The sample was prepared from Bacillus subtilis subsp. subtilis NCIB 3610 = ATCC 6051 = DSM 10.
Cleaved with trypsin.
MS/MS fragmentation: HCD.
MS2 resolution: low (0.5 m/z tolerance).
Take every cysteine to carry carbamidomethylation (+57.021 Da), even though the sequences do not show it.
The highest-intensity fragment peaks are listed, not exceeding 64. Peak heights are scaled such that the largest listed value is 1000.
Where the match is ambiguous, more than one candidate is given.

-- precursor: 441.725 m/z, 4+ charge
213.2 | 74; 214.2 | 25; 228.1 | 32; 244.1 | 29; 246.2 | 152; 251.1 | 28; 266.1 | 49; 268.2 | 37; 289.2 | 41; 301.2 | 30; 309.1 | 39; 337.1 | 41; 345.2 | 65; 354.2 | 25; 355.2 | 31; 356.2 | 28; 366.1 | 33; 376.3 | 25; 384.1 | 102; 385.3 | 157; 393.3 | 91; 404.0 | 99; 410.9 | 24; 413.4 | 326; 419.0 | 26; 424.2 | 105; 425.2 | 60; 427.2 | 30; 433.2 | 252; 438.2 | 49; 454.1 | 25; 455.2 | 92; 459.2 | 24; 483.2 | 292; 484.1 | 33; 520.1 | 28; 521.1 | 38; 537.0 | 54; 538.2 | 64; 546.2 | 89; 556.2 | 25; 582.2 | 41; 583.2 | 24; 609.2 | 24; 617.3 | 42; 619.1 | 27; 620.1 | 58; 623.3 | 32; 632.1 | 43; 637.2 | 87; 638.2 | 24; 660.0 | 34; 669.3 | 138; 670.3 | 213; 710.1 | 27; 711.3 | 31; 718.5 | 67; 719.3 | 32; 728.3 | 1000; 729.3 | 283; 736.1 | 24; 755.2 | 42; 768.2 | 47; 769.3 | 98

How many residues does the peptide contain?
Peptide length = 17 residues.

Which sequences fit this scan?
ASAVVGTHTHVQTADNR
Reliability: high, 95%
Alternatives: -

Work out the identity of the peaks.
y2 (289.2) | y3 (404.0) | y12^2 (669.3)

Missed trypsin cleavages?
No.

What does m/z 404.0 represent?
The annotation at m/z 404.0 is y3, which stands for the last 3 residues (DNR), charge 1+.

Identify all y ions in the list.
y2, y3 and y12.

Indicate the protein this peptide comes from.
2',3'-cyclic-nucleotide 2'-phosphodiesterase (ymdB, O31775), residues 168 to 184.